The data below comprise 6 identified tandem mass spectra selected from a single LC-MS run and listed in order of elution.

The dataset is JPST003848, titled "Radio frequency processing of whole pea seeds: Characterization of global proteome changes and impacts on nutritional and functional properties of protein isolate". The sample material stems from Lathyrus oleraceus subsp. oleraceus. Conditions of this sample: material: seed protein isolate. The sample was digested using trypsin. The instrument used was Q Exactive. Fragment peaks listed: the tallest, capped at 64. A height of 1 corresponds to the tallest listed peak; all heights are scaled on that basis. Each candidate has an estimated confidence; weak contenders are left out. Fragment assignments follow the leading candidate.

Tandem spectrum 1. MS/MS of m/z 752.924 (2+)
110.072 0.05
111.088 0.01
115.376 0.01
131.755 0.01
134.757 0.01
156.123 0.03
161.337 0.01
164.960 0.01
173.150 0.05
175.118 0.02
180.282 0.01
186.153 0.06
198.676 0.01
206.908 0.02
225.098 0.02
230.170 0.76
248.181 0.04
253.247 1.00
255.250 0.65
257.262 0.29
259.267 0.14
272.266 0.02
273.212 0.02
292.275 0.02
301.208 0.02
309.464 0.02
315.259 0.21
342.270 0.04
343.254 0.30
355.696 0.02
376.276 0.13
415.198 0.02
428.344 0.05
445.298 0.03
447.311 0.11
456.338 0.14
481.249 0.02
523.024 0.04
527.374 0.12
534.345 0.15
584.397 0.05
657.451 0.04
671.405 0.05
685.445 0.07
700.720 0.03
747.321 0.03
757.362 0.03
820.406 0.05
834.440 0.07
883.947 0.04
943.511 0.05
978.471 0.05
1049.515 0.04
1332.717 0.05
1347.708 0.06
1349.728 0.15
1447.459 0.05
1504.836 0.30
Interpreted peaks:
y1	376.276
y2	447.311
y3	534.345
y4	671.405
y5	820.406
y7	978.471
y8	1049.515
b1	343.254
b2	456.338
b3	527.374
b4	584.397
b5	685.445
b6	834.440
a1	315.259
a2	428.344
a5	657.451
parent	1504.836
immonium H	110.072
intact tag	230.170
Best match: [+229.1629]-IIAGTC[+45.9877]HSAK[+229.1629] (0.90)

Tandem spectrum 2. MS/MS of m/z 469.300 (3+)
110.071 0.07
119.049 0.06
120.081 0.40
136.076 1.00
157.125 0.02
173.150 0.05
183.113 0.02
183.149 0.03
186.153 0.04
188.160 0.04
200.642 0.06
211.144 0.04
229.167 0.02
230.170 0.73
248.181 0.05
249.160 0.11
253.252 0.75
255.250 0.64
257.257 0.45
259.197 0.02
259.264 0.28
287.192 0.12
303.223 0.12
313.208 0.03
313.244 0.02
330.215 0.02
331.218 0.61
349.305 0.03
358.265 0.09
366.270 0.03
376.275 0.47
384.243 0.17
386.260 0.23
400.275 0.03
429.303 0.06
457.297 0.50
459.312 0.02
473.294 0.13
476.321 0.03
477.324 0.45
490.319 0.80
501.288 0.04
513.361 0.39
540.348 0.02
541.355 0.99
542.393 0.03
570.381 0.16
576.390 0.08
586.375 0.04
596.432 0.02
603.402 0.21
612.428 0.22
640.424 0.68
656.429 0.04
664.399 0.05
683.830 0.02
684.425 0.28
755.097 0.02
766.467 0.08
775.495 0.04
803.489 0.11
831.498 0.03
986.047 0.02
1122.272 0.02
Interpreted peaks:
y1	376.275
y2	490.319
y3	603.402
y4	766.467
b1	331.218
b3	541.355
b4	640.424
b5	803.489
y1-H2O	358.265
y2-NH3	473.294
y3-NH3	586.375
a1	303.223
a2	400.275
a3	513.361
a4	612.428
a5	775.495
int PL-CO	183.149
int PL	211.144
immonium Y	136.076
intact tag	230.170
Best match: [TMT6plex]-TPLVYLNK[TMT6plex] (0.99)
Modifications: a TMT 6/10/11-plex tag on the N-terminus and a TMT 6/10/11-plex tag on K8; Molecular formula: C61[13C]8H114N12[15N]2O16; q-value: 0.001; Stretches of unproven order: P2-L3

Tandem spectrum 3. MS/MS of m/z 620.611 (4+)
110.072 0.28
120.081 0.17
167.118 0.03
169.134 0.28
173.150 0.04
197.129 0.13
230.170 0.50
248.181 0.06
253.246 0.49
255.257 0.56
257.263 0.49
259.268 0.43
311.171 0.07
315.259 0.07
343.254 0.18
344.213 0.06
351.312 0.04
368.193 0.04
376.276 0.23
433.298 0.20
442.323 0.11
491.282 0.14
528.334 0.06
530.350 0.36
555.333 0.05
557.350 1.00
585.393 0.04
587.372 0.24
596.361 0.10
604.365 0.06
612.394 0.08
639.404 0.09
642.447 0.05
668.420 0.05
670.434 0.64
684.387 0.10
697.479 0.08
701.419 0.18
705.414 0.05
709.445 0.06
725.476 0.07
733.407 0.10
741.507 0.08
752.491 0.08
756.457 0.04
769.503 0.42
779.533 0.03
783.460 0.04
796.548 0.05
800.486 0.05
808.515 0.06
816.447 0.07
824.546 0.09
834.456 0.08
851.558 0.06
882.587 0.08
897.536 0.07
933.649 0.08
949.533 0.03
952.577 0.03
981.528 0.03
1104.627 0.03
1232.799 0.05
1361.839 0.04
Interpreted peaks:
y1	376.276
y4	933.649
y7	1232.799
y8	1361.839
b1	344.213
b2	491.282
b3	604.365
b4	733.407
b5	834.456
b6	981.528
b5-H2O	816.447
a4	705.414
immonium H	110.072
immonium F	120.081
intact tag	230.170
Best match: [TMT6plex]-NFIETFHEIADSLK[TMT6plex]K[TMT6plex] (0.90)
Modifications: a TMT 6/10/11-plex tag on the N-terminus, a TMT 6/10/11-plex tag on K14 and a TMT 6/10/11-plex tag on K15; Molecular formula: C106[13C]12H186N23[15N]3O31; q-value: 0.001; Stretches of unproven order: I9-D11, S12-K14

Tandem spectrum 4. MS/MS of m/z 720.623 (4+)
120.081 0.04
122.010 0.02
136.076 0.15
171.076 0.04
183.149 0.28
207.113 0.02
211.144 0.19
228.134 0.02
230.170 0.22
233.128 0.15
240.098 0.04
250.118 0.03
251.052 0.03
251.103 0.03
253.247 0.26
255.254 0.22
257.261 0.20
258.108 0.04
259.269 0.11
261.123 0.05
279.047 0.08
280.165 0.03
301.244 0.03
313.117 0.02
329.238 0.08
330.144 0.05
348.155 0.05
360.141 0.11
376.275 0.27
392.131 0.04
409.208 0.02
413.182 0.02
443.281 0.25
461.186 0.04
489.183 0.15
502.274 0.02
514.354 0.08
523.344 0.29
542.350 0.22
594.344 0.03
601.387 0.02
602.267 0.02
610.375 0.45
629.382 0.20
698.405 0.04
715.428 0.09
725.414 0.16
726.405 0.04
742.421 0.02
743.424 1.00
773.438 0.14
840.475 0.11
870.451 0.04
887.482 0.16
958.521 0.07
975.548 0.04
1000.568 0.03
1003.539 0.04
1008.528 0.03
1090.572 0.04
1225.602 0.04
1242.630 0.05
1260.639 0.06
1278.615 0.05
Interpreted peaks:
y1	376.275
y2	523.344
y3	610.375
y4	773.438
y5	887.482
y6	1000.568
y8	1278.615
b1	329.238
b2	443.281
b3	542.350
b4	629.382
b5	743.424
b6	840.475
b7	1003.539
b8	1090.572
y5-NH3	870.451
b5-H2O	725.414
b5-NH3	726.405
b10-H2O	1260.639
a1	301.244
a3	514.354
a4	601.387
a5	715.428
a7	975.548
int IP-CO	183.149
int IP	211.144
int IN	228.134
int PY-CO	233.128
int C[+45.9877]E-CO	251.052
int YS	251.103
int PY	261.123
int C[+45.9877]E	279.047
int PYS-H2O	330.144
int PYS	348.155
int PIC[+45.9877]	360.141
int IC[+45.9877]E	392.131
int PIC[+45.9877]E	489.183
int PIC[+45.9877]EI	602.267
immonium F	120.081
immonium Y	136.076
intact tag	230.170
Best match: [+229.1629]-VNVSNPYSTSIPIC[+45.9877]EINYSFK[+229.1629] (0.90)

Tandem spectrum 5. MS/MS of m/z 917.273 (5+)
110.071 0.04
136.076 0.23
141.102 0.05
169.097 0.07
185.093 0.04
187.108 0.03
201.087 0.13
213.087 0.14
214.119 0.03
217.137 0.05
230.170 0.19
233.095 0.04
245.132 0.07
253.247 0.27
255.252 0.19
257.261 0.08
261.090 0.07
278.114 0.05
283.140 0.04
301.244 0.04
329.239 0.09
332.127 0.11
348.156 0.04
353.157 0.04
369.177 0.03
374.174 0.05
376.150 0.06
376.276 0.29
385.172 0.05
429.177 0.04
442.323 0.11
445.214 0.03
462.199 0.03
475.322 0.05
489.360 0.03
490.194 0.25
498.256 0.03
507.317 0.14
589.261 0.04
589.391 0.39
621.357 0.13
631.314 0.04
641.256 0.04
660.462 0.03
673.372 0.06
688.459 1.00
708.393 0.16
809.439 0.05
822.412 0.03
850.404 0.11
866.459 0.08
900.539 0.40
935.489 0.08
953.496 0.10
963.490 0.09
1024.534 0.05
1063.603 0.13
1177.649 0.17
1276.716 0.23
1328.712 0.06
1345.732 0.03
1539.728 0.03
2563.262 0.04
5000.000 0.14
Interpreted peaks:
y1	376.276
y2	507.317
y3	621.357
y4	708.393
y5	809.439
y6	866.459
y7	953.496
y8	1024.534
b1	329.239
b2	442.323
b3	589.391
b4	688.459
b6	900.539
b7	1063.603
b8	1177.649
b9	1276.716
y7-H2O	935.489
b10-H2O	1345.732
a1	301.244
a4	660.462
int PA-CO	141.102
int PA	169.097
int PD-CO	185.093
int VS	187.108
int AE	201.087
int PD	213.087
int NV	214.119
int ML-CO	217.137
int EM-CO	233.095
int ML	245.132
int EM	261.090
int YN	278.114
int AEM	332.127
int SQH	353.157
int EML	374.174
int PDY	376.150
int PASE	385.172
int AEML	445.214
int PDYN	490.194
int PASEL	498.256
int PDYNV	589.261
immonium H	110.071
immonium Y	136.076
intact tag	230.170
Best match: [TMT6plex]-VIFVPDYNVSVAEMLIPASELSQHISTAGMEASGTSNMK[TMT6plex] (0.90)
Modifications: a TMT 6/10/11-plex tag on the N-terminus and a TMT 6/10/11-plex tag on K39; Molecular formula: C195[13C]8H327N47[15N]2O64S3; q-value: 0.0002; Stretches of unproven order: P5-D6, S10-E31

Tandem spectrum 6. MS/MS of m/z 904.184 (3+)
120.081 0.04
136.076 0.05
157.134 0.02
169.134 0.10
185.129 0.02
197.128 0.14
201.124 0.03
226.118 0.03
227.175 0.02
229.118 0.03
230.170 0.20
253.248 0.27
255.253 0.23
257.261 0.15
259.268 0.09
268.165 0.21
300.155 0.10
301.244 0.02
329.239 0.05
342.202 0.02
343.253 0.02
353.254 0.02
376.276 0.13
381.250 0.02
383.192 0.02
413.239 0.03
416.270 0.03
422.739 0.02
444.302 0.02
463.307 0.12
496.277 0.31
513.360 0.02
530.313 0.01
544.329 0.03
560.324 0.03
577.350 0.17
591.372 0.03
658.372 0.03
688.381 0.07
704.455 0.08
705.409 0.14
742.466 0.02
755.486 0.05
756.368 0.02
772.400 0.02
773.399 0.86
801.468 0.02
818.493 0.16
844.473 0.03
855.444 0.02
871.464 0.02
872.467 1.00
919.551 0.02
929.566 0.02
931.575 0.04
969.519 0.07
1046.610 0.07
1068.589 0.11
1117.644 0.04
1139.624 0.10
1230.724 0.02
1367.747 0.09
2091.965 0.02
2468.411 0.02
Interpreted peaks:
y1	376.276
y2	463.307
y3	577.350
y4	705.409
y5	818.493
y6	931.575
y7	1046.610
y8	1117.644
y9	1230.724
b1	329.239
b2	416.270
b3	544.329
b4	658.372
b5	773.399
b6	872.467
b7	969.519
b8	1068.589
b9	1139.624
b11	1367.747
y3-NH3	560.324
y4-NH3	688.381
y5-NH3	801.468
b5-NH3	756.368
b6-NH3	855.444
a1	301.244
a6	844.473
int AL-CO	157.134
int VP-CO	169.134
int AL	185.129
int VP	197.128
int LD-CO	201.124
int IL	227.175
int LD	229.118
int PVA	268.165
int ALD	300.155
int LDI	342.202
int PVAL	381.250
int ALDI	413.239
int PVALD	496.277
intact tag	230.170
Best match: [TMT6plex]-VSQNDVPVALDILADILQNSK[TMT6plex] (0.99)
Modifications: a TMT 6/10/11-plex tag on the N-terminus and a TMT 6/10/11-plex tag on K21; Molecular formula: C114[13C]8H206N28[15N]2O38; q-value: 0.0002; Stretches of unproven order: L10-D11